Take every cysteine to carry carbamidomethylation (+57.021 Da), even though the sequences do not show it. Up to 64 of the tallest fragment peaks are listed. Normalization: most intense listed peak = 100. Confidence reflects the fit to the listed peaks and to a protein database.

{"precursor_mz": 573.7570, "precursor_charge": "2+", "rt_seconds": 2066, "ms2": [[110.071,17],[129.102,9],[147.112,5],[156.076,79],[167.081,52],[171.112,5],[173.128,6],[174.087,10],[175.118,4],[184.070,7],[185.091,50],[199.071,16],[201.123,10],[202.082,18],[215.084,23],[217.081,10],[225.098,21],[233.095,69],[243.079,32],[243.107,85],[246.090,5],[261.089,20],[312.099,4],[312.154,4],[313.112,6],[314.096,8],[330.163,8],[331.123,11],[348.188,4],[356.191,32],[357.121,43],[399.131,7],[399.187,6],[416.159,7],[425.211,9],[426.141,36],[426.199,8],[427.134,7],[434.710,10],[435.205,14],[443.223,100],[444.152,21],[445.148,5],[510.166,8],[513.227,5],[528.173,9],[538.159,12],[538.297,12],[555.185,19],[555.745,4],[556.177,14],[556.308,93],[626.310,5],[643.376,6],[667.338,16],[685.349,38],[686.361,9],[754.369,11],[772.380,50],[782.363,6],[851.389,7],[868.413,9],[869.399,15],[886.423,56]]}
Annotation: 156.076 y1 +H, 243.107 y2 +S, 356.191 y3 +L, 443.223 y4 +S, 556.308 y5 +L, 685.349 y6 +E, 772.380 y7 +S, 886.423 y8 +N, 261.089 b2 +EM, 225.098 y2-H2O, 425.211 y4-H2O, 538.297 y5-H2O, 667.338 y6-H2O, 754.369 y7-H2O, 868.413 y8-H2O, 869.399 y8-NH3, 434.710 y8-H2O^2, 435.205 y8-NH3^2, 243.079 b2-H2O, 357.121 b3-H2O, 444.152 b4-H2O, 233.095 a2, 173.128 internal LS-CO, 174.087 internal NS-CO, 184.070 internal NS-H2O, 199.071 internal SE-H2O, 201.123 internal LS, 202.082 internal NS, 217.081 internal SE, 246.090 internal MN, 312.154 internal SEL-H2O, 313.112 internal NSE-H2O, 330.163 internal SEL, 331.123 internal NSE, 110.071 H immonium
Peptide call: EMNSELSLSH
Reliability: 99%
Other possibilities: none
Mass error: -2.5 ppm
Intensity explained: 74%
Order taken from the database: E1-M2

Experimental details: Species sampled: Homo sapiens. The method of fragmentation was HCD.